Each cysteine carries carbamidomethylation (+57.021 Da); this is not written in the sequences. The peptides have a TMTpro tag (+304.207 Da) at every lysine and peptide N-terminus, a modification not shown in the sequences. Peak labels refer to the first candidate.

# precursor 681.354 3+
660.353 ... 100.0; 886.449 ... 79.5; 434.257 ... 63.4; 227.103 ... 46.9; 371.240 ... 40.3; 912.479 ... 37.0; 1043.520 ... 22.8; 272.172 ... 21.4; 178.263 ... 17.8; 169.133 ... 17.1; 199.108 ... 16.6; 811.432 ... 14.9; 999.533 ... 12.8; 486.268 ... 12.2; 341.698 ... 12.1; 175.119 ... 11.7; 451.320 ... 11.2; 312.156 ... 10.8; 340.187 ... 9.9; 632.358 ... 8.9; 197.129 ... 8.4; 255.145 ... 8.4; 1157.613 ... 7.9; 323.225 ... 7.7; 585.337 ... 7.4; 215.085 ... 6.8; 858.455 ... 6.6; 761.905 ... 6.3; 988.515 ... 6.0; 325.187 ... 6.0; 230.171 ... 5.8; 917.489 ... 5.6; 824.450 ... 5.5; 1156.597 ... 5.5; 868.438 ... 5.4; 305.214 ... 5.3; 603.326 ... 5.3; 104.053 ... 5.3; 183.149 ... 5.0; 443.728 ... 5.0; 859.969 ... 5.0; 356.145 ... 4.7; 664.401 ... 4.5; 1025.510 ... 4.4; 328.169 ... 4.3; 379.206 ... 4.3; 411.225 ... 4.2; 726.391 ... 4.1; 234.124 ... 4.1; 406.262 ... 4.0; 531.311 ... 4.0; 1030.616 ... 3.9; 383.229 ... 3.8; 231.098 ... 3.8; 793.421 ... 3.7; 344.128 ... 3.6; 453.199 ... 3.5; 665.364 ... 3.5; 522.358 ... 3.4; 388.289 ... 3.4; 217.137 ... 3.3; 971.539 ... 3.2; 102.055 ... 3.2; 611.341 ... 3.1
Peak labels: 102.055 -> E immonium, 104.053 -> M immonium, 169.133 -> internal-PV-CO, 175.119 -> y1, 197.129 -> internal-PV, 199.108 -> internal-PE-CO, 227.103 -> internal-PE, 231.098 -> internal-TE, 255.145 -> y2-NH3, 272.172 -> y2, 305.214 -> cleaved tag, 312.156 -> internal-PVD, 340.187 -> internal-PEI, 341.698 -> y6++, 356.145 -> internal-EPE, 371.240 -> y3, 406.262 -> a1, 411.225 -> internal-PVDV, 434.257 -> b1, 453.199 -> internal-PEPE, 486.268 -> y4, 531.311 -> b2, 585.337 -> y5, 632.358 -> a3, 660.353 -> b3, 665.364 -> y6-NH3, 793.421 -> y7-H2O, 811.432 -> y7, 858.455 -> a5, 868.438 -> b5-H2O, 886.449 -> b5, 912.479 -> y8, 971.539 -> a6, 999.533 -> b6, 1025.510 -> y9-H2O, 1043.520 -> y9, 1156.597 -> y10
What it could be: {"EPEPEIMTEPVDVPR": 0.99}
Explained intensity: 81% | Backbone bonds with an ion: 13 of 14 | Observed mass: 2041.040 Da

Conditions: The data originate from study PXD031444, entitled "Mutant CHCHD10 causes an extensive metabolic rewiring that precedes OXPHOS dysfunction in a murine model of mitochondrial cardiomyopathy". The sample is from Mus musculus. Conditions of this sample: material: heart. Proteins were digested with trypsin. Fragmentation was carried out by HCD, with Orbitrap Fusion Lumos as the instrument.